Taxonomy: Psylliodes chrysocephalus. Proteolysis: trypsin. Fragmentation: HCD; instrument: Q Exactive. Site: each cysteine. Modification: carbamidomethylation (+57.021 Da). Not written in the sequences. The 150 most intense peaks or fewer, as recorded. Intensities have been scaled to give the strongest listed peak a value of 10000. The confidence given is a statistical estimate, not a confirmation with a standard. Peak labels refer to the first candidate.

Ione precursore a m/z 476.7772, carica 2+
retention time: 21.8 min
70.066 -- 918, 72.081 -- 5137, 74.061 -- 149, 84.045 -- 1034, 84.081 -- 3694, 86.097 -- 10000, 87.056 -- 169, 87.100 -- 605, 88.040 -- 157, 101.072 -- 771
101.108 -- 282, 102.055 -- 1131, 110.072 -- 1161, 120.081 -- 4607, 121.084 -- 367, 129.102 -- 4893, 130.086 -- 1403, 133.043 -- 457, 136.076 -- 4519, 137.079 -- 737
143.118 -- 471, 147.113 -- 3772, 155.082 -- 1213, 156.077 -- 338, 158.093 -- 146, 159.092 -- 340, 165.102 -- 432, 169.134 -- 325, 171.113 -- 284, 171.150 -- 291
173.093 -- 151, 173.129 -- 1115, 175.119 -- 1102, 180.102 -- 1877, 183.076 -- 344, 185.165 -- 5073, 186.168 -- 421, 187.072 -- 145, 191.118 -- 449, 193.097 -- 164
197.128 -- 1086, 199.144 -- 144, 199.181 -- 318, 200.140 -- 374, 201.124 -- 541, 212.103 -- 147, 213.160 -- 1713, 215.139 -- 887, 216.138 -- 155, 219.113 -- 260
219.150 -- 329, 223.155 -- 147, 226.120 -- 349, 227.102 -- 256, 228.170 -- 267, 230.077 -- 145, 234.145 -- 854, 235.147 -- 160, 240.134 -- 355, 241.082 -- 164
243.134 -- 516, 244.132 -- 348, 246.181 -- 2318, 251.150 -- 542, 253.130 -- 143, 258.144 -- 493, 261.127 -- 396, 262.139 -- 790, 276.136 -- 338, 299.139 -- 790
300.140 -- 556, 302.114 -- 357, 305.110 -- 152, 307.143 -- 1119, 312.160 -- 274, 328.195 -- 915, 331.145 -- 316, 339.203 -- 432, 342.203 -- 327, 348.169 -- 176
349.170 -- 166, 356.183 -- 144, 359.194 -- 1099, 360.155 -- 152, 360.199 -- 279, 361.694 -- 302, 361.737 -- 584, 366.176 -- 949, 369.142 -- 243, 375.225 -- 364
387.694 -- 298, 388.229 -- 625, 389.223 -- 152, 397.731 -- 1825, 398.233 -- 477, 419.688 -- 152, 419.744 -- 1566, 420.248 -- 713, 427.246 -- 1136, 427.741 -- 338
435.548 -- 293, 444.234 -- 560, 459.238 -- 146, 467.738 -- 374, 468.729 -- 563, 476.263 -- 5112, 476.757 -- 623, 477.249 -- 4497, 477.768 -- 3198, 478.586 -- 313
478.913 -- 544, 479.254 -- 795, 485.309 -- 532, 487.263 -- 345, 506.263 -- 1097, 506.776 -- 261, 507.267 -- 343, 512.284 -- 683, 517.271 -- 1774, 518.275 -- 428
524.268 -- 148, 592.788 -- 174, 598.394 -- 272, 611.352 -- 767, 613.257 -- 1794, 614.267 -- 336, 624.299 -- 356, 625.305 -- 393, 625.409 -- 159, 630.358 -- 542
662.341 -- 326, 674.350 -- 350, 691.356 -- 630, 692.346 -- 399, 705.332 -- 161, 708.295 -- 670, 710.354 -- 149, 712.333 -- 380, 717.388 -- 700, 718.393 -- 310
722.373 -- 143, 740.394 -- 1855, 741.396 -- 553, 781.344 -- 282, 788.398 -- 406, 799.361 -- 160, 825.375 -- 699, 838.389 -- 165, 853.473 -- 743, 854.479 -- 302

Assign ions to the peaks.
72.08 → imm V
84.05 → imm E-H2O
84.08 → imm K-NH3
86.10 → imm L/I
87.10 → imm L/I 13C
88.04 → imm D
101.11 → imm K
102.06 → imm E
110.07 → imm H
129.10 → y1-H2O+
130.09 → y1-NH3+
147.11 → y1+
185.17 → a2+
186.17 → a2+ 13C
213.16 → b2+
244.13 → y2-H2O+
262.14 → y2+
342.20 → b3+
348.17 → int(EVH-H2O)
361.69 → y6-H2O++
366.18 → int(EVH)
375.23 → y3+
427.25 → y7++
512.28 → y4+
611.35 → y5+
740.39 → y6+
741.40 → y6+ 13C
853.47 → y7+
854.48 → y7+ 13C

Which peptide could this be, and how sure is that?
VLEVHIDK (confident, 99%)

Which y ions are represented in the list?
y1, y2, y3, y4, y5, y6 and y7.